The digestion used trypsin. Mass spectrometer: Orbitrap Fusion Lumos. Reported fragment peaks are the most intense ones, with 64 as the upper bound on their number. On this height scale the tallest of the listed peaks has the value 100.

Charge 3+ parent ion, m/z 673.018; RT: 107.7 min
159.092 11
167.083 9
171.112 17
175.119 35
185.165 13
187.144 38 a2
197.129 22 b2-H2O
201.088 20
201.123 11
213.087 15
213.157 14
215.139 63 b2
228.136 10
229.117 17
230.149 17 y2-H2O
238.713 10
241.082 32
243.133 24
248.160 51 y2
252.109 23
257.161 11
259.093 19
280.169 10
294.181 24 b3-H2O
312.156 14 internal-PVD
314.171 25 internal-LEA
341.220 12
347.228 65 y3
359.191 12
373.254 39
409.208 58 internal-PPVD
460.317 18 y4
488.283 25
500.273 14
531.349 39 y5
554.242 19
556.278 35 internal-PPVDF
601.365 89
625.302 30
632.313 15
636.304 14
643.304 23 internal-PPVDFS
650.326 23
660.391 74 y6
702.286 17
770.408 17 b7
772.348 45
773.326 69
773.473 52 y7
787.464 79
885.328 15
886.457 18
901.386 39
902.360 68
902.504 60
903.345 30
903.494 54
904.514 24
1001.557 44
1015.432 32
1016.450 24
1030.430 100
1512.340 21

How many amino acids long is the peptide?
It contains 18 residues.

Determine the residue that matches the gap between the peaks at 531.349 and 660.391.
A difference of 129.042 is observed; it matches glutamate (E), residue mass 129.043.

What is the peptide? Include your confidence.
ITPPVDFSEEELEAIVTK (very strong)

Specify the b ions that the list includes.
b2 and b7.

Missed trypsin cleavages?
Missed sites: 0.

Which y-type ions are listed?
y2, y3, y4, y5, y6 and y7.

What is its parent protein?
Malate dehydrogenase (g.33268, A0A1B6EU66, Cuerna arida), residues 97 to 114.